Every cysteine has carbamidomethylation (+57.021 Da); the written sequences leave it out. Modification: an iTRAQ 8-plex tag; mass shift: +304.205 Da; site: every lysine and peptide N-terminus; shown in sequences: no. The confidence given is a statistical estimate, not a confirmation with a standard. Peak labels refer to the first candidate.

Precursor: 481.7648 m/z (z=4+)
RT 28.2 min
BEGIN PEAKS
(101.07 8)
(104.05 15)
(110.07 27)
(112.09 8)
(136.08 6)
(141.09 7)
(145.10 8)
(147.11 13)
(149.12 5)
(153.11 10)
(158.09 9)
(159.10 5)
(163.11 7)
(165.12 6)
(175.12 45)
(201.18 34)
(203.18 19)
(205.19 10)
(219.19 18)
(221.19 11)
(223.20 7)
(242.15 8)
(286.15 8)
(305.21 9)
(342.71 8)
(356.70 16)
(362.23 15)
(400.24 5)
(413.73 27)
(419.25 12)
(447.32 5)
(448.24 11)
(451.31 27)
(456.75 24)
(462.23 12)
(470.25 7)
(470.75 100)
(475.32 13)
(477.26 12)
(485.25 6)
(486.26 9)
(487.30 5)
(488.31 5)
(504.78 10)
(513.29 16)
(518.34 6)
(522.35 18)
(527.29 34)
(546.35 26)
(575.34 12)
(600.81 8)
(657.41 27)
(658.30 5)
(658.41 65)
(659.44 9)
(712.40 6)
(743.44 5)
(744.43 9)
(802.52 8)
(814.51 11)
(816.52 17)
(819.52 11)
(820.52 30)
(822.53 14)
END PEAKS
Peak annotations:
y1 451.31
y2 522.35
b1 419.25
b3 575.34
b4 712.40
b4²⁺ 356.70
b5²⁺ 413.73
b6²⁺ 470.75
b7²⁺ 527.29
b8²⁺ 600.81
b6-NH3²⁺ 462.23
precursor-H2O⁴⁺ 477.26
Imm-M 104.05
Imm-H 110.07
intact tag 305.21
First choice: NVGHNNLM(ox)AMAK
Reliability: 60%
Alternatives: NVGHNNLMAM(ox)AK [40%]
Protein: Uncharacterized protein (LOC102189753, A0A452FKE5)
Location: 1191-1202
Neutral mass: 1923.030 Da

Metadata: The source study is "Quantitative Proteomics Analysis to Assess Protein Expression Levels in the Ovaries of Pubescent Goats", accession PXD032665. Source organism: Capra hircus. The sample: strain: Anhui white goat; material: ovary; itraq mix: prepubertal and pubertal ovaries. Protease: trypsin. Mass spectrometer: Q Exactive HF.